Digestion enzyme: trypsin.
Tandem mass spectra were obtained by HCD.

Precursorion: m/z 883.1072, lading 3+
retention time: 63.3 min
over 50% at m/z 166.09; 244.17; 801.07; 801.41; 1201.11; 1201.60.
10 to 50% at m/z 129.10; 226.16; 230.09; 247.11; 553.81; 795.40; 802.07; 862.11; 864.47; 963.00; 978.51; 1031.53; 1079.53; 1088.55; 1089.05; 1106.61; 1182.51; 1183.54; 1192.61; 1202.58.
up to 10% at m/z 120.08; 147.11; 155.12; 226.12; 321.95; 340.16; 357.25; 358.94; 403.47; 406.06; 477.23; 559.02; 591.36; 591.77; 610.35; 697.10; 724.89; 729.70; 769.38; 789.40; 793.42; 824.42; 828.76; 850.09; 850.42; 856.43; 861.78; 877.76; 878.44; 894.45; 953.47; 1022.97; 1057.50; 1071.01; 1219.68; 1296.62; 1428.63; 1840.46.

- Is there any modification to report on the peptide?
  Yes, it has oxidation on M2.

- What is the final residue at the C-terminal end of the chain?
  It is lysine (K).

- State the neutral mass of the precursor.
  With 1.00728 as the proton mass, (m/z − 1.00728) × 3 = 2646.300 Da.

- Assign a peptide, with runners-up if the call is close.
  VM[Oxidation]PQNHSFLENDLKNAMASFLPK
Estimated probability: 99%

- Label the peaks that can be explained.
  1201.60 (y21++ isotope) | 801.41 (y21+++ isotope) | 244.17 (y2+) | 1201.11 (y21++) | 801.07 (y21+++) | 247.11 (b2+) | 978.51 (y9+) | 129.10 (y1-H2O+) | 1079.53 (y19-H2O++) | 1202.58 (b21++) | 226.16 (y2-H2O+) | 1089.05 (y19++ isotope) | 1031.53 (y18++) | 1182.51 (b10-NH3+) | 1192.61 (y21-NH3++) | 864.47 (y8+) | 553.81 (y10++) | 1106.61 (y10+) | 963.00 (y17++) | 1088.55 (y19++) | 147.11 (y1+) | 850.42 (y22+++ isotope) | 357.25 (y3+) | 1219.68 (y11+) | 1428.63 (b12+) | 610.35 (y11++) | 120.08 (imm F) | 861.78 (prec-CH4SO+++) | 789.40 (y14++) | 591.36 (y5+) | 850.09 (y22+++) | 591.77 (b10-NH3++) | 793.42 (y7+) | 340.16 (int PQN) | 724.89 (y13++)